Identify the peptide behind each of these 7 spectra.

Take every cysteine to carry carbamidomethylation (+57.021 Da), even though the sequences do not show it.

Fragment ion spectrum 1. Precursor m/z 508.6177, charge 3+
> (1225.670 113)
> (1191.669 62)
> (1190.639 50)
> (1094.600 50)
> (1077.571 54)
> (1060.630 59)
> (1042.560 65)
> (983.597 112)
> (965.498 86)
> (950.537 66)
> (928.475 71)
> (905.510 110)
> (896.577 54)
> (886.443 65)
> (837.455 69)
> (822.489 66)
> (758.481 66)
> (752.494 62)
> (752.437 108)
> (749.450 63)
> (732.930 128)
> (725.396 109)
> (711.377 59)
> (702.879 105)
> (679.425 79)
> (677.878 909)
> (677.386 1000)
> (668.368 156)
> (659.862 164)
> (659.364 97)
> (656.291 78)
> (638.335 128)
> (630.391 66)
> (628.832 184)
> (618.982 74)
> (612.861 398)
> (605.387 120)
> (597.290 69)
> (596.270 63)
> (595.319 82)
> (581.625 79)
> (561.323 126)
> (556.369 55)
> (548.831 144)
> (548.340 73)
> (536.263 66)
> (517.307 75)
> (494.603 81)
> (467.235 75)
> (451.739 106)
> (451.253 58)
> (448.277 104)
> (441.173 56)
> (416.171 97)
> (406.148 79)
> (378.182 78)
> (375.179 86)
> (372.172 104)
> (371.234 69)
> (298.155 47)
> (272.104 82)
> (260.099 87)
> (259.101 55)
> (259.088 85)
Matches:
- AVEELSHKIQEIK - highly likely, 90%
Assignments: 371.234 y3-H2O, 448.277 y7(2+), 517.307 y4, 548.340 y9(2+), 612.861 y10(2+), 630.391 y5, 668.368 y11-H2O(2+), 677.386 y11(2+), 758.481 y6

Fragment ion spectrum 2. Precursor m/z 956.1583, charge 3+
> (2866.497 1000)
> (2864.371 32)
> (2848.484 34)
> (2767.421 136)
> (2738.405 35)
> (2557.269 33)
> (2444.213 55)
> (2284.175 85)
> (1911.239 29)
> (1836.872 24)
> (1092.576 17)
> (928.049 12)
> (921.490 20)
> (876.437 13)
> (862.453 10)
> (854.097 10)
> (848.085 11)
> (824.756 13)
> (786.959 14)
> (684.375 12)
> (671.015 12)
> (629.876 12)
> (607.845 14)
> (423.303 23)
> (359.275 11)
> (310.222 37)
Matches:
- VPIICTGNDFSTLYAPLIRDGRMEK - highly likely, 90%
Assignments: 310.222 b3, 423.303 b4, 607.845 y10(2+), 684.375 b6, 2284.175 y20, 2444.213 y21, 2557.269 y22, 2767.421 y24, 2866.497 precursor

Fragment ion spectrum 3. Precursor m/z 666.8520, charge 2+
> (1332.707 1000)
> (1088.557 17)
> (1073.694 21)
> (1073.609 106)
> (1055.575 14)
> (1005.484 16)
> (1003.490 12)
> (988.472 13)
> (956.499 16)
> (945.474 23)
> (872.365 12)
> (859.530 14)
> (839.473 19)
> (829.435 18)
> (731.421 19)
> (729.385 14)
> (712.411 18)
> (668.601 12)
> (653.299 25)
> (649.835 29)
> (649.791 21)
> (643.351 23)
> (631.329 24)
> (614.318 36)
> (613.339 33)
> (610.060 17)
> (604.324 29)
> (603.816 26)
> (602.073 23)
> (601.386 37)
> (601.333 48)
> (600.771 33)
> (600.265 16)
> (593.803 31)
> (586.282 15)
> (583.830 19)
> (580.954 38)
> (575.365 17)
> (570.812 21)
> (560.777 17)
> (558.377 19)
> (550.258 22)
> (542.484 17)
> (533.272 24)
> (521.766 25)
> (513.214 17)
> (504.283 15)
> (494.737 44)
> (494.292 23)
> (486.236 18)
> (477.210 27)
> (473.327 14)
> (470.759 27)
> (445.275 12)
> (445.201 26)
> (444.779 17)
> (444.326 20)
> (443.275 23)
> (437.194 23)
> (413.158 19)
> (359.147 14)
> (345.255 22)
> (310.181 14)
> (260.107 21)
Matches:
- MQSGAKGDNVVVK - highly likely, 90%
Assignments: 260.107 b2, 345.255 y3, 444.326 y4, 445.201 b9(2+), 494.737 b10(2+), 558.377 y5, 586.282 b6-NH3, 593.803 b12(2+), 601.333 y12(2+), 712.411 y7-H2O, 872.365 b9-NH3, 988.472 b10, 1055.575 y11-H2O, 1073.609 y11, 1332.707 precursor

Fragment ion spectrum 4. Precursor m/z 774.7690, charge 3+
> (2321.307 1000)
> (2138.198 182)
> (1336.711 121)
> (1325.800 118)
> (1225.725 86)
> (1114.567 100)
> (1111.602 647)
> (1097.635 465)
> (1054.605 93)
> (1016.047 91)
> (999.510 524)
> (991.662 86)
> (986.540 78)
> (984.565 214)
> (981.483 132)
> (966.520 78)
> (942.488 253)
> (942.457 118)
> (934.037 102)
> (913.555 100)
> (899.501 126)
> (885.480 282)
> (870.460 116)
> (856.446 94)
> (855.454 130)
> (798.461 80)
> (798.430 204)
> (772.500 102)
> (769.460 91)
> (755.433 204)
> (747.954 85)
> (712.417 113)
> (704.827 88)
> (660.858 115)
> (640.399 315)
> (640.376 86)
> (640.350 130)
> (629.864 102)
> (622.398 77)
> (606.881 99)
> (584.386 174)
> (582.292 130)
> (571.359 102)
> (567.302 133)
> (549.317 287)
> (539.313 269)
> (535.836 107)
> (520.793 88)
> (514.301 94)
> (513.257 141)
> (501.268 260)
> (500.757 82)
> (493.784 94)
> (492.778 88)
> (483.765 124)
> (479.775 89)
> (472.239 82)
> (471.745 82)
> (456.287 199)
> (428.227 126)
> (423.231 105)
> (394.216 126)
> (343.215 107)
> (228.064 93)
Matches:
- ALASLKDEGVLIIGSGSATHNLR - almost certain, 99%
Assignments: 428.227 y8(2+), 456.287 b5, 471.745 y9(2+), 492.778 b10(2+), 539.313 y4, 549.317 b11(2+), 584.386 b6, 798.430 y7, 855.454 y8, 885.480 b9, 942.488 y9, 999.510 y10, 1097.635 b11, 2138.198 y21

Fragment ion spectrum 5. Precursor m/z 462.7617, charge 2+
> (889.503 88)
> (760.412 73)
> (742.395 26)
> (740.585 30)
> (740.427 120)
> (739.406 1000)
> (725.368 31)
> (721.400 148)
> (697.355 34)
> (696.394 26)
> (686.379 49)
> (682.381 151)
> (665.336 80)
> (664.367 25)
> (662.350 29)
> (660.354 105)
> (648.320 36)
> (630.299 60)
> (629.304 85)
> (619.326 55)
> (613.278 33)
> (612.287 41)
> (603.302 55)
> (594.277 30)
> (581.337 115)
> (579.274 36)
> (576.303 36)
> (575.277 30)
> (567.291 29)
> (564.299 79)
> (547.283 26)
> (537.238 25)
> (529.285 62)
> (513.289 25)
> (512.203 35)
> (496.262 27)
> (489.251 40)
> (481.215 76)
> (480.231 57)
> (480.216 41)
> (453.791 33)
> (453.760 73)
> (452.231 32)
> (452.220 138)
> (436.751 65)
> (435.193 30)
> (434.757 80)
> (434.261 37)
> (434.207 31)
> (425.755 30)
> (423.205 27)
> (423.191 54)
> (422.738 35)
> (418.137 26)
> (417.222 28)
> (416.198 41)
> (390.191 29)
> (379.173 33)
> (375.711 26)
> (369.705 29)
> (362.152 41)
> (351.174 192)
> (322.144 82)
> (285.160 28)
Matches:
- GKGTGYTIK - highly likely, 95%
Assignments: 423.191 int. TGYT, 453.760 precursor-H2O(2+), 564.299 y5-NH3, 581.337 y5, 664.367 y6-H2O, 665.336 b7, 682.381 y6, 721.400 y7-H2O, 739.406 y7, 760.412 b8-H2O

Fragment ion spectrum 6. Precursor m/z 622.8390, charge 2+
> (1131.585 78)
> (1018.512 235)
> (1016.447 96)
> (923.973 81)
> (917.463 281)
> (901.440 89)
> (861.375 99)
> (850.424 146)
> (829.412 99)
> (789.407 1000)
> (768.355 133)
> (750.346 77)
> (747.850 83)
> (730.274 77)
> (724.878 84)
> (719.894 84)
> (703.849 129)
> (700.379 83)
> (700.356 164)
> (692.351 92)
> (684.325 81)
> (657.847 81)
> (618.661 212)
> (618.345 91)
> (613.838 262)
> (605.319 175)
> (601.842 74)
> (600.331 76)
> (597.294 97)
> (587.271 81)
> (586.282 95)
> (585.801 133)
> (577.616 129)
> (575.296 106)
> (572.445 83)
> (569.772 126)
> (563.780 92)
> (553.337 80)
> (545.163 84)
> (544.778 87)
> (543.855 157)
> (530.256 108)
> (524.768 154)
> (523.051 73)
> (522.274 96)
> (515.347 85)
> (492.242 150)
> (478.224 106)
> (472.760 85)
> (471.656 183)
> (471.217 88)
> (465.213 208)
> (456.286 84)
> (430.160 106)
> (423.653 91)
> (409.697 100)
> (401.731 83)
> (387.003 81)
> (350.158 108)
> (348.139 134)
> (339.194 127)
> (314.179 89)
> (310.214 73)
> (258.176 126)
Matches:
- LLTQPSCIQGK - almost certain, 99%
Assignments: 310.214 b3-H2O, 456.286 b4, 553.337 b5, 605.319 y5, 613.838 precursor-H2O(2+), 692.351 y6, 789.407 y7, 917.463 y8, 1018.512 y9, 1131.585 y10

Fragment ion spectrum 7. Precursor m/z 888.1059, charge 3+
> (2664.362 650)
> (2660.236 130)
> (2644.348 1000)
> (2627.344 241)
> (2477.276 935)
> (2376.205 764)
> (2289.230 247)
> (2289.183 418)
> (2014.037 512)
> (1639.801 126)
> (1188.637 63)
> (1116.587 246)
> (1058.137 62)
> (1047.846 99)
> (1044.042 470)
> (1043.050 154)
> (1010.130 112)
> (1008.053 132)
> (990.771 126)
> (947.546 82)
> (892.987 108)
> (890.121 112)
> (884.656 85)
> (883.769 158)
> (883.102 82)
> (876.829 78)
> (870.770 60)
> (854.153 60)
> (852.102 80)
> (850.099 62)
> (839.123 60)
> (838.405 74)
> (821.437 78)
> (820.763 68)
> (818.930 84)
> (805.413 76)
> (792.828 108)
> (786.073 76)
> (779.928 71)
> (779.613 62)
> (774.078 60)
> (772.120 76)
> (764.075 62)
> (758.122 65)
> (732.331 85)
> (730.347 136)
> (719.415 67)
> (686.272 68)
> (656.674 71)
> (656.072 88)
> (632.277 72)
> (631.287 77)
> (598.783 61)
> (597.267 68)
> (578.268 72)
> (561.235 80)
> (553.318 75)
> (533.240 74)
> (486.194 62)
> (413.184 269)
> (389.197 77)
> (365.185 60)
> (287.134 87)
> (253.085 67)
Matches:
- NATSGFATENIVSEHGEKAPNVVYK - highly likely, 90%
Assignments: 287.134 b3, 413.184 b5-H2O, 561.235 b6-NH3, 578.268 b6, 631.287 b7-H2O, 632.277 b7-NH3, 719.415 y6, 732.331 b8-H2O, 1043.050 y19(2+), 1116.587 y20(2+), 2014.037 y18, 2289.183 y21, 2376.205 y22, 2477.276 y23

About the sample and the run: Species: Arabidopsis thaliana. Experimental condition: material: seedlings; time: 10 days; extract: anti-GFP immunoprecipitation. The proteins were cleaved with trypsin. Mass spectrometer: timsTOF Pro. Fragmentation method: CID.